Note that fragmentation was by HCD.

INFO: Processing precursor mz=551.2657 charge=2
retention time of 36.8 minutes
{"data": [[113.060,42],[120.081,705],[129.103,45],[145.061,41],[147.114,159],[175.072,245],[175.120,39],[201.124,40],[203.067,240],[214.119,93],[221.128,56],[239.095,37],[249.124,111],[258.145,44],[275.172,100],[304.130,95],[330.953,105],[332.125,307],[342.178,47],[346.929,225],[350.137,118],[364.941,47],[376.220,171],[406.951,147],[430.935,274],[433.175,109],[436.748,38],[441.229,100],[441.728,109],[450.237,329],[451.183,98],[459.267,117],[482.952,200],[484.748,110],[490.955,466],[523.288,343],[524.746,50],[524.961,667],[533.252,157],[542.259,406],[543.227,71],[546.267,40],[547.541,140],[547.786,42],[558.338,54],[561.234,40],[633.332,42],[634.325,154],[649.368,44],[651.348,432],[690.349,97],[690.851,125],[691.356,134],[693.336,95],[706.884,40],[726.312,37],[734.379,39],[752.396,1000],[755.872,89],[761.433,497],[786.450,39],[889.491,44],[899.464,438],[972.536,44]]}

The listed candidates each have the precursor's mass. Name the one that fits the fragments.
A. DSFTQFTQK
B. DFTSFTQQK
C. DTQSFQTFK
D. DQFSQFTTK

Answer: A
How many b and y ions does each candidate match? 12 for A, 4 for B, 2 for C and 1 for D.

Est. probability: 99%
Matched peaks: 120.08 [imm(F)], 129.10 [y1-H2O], 147.11 [y1], 175.07 [a2], 203.07 [b2], 221.13 [int FT-CO], 249.12 [int FT], 258.15 [y2-NH3], 275.17 [y2], 332.13 [b3-H2O], 350.14 [b3], 376.22 [y3], 433.18 [b4-H2O], 441.23 [y7-H2O++], 441.73 [y7-H2O++ 13C], 450.24 [y7++], 451.18 [b4], 484.75 [y8-H2O++], 523.29 [y4], 542.26 [precursor-H2O++], 561.23 [b5-H2O], 633.33 [y5-H2O], 634.33 [y5-NH3], 651.35 [y5], 726.31 [b6], 734.38 [y6-H2O], 752.40 [y6], 899.46 [y7]